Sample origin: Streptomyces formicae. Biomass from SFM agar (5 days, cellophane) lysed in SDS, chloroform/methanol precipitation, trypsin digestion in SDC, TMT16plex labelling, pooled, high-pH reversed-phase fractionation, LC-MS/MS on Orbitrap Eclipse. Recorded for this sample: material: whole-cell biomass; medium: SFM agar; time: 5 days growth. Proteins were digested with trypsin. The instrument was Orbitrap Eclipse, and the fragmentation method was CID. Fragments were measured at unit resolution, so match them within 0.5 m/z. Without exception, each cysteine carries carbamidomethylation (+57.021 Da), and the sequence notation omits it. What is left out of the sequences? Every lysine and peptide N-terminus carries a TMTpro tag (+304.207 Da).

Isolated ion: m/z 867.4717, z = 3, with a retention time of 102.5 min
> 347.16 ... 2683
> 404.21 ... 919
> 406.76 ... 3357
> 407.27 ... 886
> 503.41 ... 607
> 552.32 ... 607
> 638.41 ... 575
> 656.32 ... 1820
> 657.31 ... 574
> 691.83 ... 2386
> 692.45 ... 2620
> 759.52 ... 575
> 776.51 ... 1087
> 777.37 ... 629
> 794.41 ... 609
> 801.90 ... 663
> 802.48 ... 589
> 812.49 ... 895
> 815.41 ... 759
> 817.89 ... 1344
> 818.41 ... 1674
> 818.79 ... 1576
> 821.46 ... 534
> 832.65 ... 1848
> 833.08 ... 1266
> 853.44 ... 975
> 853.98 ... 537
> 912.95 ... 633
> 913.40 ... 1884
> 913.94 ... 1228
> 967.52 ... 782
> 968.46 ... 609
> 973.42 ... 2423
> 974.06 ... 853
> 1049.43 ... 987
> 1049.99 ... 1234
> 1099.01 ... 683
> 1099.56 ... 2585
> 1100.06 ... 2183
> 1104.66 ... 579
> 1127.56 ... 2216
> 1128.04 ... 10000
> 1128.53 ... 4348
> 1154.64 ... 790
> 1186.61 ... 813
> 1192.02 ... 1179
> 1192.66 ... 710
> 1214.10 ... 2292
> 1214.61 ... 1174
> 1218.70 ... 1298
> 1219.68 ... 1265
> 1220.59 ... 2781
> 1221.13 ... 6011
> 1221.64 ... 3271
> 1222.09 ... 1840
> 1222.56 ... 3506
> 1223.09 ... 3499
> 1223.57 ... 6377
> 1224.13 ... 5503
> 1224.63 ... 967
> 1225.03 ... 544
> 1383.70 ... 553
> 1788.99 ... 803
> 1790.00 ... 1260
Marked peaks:
* 347.16 = y3+
* 656.32 = y6+
* 812.49 = y7+
* 406.76 = y7++
* 691.83 = y12++
* 913.40 = y16++
* 1049.99 = y19++
* 1099.56 = y20++
* 404.21 = b1+
* 503.41 = b2+
* 776.51 = b5+
* 552.32 = b8++
* 1218.70 = b9+
* 1788.99 = b14+
* 973.42 = b15++
* 1128.04 = b18++
* 1214.10 = b20++
* 638.41 = y6-H2O+
* 794.41 = y7-H2O+
* 967.52 = y9-NH3+
* 853.44 = y15-H2O++
* 657.31 = y6+ isotope
* 777.37 = b5+ isotope
* 968.46 = y9-NH3+ isotope
Assignment: VVSADTLIDVIWGDRPPDTAR
Probability: 90%
Next best: none
Error: +0.1 ppm; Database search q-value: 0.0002; From protein: Regulatory protein (KY5_0473c, A0A291Q180); Position in protein: 66-86; Observed mass: 2599.393 Da